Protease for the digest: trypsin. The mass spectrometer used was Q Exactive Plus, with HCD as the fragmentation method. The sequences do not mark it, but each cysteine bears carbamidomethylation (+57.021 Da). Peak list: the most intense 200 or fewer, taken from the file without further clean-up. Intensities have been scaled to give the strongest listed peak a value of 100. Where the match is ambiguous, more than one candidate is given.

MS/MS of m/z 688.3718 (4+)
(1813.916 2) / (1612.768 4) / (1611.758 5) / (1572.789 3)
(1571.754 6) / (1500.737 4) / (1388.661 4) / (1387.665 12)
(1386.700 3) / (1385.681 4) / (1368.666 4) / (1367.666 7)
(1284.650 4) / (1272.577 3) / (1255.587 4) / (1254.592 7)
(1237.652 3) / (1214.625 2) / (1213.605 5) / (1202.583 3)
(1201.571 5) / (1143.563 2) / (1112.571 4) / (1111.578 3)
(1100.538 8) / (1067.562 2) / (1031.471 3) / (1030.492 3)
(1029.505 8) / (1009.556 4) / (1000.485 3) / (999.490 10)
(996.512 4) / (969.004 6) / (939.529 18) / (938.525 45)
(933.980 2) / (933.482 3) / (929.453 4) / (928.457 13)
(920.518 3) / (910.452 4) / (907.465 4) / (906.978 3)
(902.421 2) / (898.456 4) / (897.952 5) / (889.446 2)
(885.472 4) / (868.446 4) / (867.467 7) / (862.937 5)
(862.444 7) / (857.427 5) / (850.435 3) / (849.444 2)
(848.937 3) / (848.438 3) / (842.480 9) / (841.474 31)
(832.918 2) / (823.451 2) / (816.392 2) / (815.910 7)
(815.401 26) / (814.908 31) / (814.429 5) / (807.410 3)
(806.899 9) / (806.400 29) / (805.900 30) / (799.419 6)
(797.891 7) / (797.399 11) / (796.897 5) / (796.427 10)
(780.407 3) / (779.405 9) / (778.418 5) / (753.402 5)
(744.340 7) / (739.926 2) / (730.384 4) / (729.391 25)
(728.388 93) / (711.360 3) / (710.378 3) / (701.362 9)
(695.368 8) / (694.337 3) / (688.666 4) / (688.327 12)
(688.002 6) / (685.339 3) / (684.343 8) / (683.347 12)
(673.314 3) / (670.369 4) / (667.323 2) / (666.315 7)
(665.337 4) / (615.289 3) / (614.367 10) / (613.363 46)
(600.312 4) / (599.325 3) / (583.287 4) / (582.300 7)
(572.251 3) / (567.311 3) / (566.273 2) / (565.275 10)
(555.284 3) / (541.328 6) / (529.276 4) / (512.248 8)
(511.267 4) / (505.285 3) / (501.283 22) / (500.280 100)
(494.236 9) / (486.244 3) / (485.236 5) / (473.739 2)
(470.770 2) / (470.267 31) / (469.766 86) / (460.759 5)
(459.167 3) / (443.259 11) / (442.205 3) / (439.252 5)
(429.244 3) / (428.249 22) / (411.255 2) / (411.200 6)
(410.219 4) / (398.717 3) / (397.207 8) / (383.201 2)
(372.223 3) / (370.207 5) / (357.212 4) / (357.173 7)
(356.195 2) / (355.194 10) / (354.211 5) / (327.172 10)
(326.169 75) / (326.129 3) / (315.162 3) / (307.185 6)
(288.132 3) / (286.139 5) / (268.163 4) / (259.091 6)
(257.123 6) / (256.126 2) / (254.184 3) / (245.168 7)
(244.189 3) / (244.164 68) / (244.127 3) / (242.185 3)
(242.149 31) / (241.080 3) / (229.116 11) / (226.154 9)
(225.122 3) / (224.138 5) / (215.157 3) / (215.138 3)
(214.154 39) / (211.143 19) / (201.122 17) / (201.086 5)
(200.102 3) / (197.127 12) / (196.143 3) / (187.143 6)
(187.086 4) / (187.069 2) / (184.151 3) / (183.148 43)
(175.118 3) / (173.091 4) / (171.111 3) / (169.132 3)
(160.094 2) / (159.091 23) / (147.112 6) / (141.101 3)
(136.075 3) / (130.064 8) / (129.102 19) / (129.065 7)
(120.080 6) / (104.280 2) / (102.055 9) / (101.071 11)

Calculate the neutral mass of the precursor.
That works out to 2749.458 Da: (m/z − 1.00728) × 4.

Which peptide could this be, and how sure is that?
QIWTATLAEEELKDLAPLDLGAQPK
Match probability: 99%

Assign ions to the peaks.
101.071 a1; 102.055 imm E; 129.065 GA internal; 129.102 y1-H2O; 147.112 y1; 159.091 imm W; 160.094 imm W isotope; 171.111 LG internal; 173.091 TA internal; 183.148 PL-CO internal; 184.151 PL-CO internal isotope; 187.143 TL-CO internal; 197.127 TL-H2O internal; 200.102 AQ internal; 201.086 AE internal; 201.122 DL-CO internal; 211.143 PL internal; 214.154 a2; 215.138 TL internal; 215.157 a2 isotope; 224.138 b2-H2O; 225.122 b2-NH3; 226.154 y2-H2O; 229.116 DL internal; 241.080 EE-H2O internal; 242.149 b2; 242.185 LK internal; 244.127 KD internal; 244.164 y2; 245.168 y2 isotope; 257.123 GAQ internal; 259.091 EE internal; 286.139 DLG internal; 288.132 WT internal; 307.185 y6++; 326.169 PLD internal; 327.172 PLD internal isotope; 354.211 y3-H2O; 355.194 y3-NH3; 356.195 y3-NH3 isotope; 357.173 DLGA internal; 357.212 LKD internal; 370.207 LGAQ internal; 372.223 y3; 397.207 DLAP internal; 410.219 b3-H2O; 411.200 b3-NH3; 428.249 KDLA internal; 439.252 PLDL internal; 443.259 y4; 459.167 AEEE internal; 460.759 y9-H2O++; 469.766 y9++; 470.267 y9++ isotope; 470.770 y9++ 2nd isotope; 500.280 y5; 501.283 a4; 505.285 y10++; 511.267 b4-H2O; 512.248 b4-NH3; 529.276 b4; 567.311 PLDLGA internal; 582.300 b5-H2O; 583.287 b5-NH3; 600.312 b5; 613.363 y6; 614.367 y6 isotope; 683.347 b6-H2O; 701.362 b6; 710.378 y7-H2O; 711.360 y7-NH3; 728.388 y7; 729.391 y7 isotope; 739.926 y14++; 796.427 b7-H2O; 805.900 b14-H2O++; 806.400 b14-H2O++ isotope; 806.899 b14-H2O++ 2nd isotope; 814.908 b14++; 841.474 y8; 842.480 y8 isotope; 862.444 b15-H2O++; 867.467 b8-H2O; 868.446 b8-NH3; 885.472 b8; 920.518 y9-H2O; 933.482 y17++; 933.980 y17++ isotope; 938.525 y9; 939.529 y9 isotope; 969.004 y18++; 996.512 b9-H2O; 1009.556 y10; 1067.562 y20-NH3++; 1143.563 b10; 1254.592 b11-H2O; 1255.587 b11-H2O isotope; 1367.666 b12-H2O; 1368.666 b12-H2O isotope; 1385.681 b12

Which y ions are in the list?
y1, y2, y3, y4, y5, y6, y7, y8, y9, y10, y14, y17 and y18.

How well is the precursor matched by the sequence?
m/z (calc) = 688.3707; error = +1.6 ppm.

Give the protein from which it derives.
Anaphase-promoting complex subunit 4 WD40 domain-containing protein (AXG93_4448s1090, A0A176VCS9), residues 424 to 448.

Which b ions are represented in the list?
b2, b4, b5, b6, b8, b10, b12 and b14.